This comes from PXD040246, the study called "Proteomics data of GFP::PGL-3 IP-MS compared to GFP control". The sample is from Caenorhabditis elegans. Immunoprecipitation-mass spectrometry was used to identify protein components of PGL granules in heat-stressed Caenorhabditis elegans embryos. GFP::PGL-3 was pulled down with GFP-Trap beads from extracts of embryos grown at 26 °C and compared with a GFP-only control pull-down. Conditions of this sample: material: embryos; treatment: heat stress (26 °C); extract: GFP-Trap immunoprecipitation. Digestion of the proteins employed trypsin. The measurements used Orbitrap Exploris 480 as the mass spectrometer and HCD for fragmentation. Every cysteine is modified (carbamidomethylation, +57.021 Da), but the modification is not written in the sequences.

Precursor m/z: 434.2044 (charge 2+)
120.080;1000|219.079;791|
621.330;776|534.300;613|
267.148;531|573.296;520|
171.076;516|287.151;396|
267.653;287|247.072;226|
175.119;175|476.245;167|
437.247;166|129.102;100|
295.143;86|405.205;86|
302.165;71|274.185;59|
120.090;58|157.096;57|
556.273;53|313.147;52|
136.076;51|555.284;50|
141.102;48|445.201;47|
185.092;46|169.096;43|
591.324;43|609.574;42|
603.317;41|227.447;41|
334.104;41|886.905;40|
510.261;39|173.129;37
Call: DMSPYVR, firm, 99%
Calculated mass: 866.3956 Da
Bond coverage: 5 of 6
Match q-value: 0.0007
Protein match: AP-3 complex subunit beta (apb-3, O45718)
Organism: Caenorhabditis elegans
Measured neutral mass: 866.394 Da
Stretches of unproven order: D1-M2
Identified fragments:
- y1+, 175.119
- y2+, 274.185
- y3+, 437.247
- y4+, 534.300
- y4++, 267.653
- y5+, 621.330
- b2+, 247.072
- b3+, 334.104
- y5-H2O+, 603.317
- y5-H2O++, 302.165
- a2+, 219.079
- int(SP-CO), 157.096
- int(SP), 185.092
- imm. Y, 136.076